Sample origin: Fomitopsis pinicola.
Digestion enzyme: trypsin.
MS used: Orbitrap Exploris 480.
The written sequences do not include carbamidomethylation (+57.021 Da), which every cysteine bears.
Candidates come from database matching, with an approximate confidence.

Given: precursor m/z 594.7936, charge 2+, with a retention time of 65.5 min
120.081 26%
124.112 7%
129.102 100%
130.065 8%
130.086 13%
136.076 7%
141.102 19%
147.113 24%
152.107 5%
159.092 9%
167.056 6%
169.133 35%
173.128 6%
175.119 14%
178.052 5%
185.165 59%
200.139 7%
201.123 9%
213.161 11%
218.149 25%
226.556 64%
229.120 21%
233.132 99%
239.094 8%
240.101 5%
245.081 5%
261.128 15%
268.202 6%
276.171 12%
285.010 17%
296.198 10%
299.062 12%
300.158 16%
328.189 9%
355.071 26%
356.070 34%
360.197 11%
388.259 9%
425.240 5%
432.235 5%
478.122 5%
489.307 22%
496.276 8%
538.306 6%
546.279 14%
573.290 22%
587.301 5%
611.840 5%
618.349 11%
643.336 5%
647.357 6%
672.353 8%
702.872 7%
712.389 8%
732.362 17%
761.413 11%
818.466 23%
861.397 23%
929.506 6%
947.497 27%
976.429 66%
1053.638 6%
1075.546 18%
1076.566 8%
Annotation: 159.092 [immonium W], 175.119 [y1], 185.165 [a2], 213.161 [b2], 328.189 [b3], 432.235 [y3], 546.279 [y4], 732.362 [y5], 861.397 [y6], 976.429 [y7]
Hits:
- LVDEWNAWR 0.99
Chemical formula: C55H77N15O15
Calculated mass: 1187.5724 Da
Mass error: +0.2 ppm
Matched intensity: 20%
Cleavages seen: 6 of 8
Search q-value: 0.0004
Order not shown by the fragments: L1-V2, A7-W8
Probably co-isolated: M[+15.9949]IVEAFKESLETGLAK [z=3] - 147.113 [y1], 218.149 [y2], 261.128 [b2], 360.197 [b3], 388.259 [y4], 489.307 [y5], 618.349 [y6], 818.466 [y8]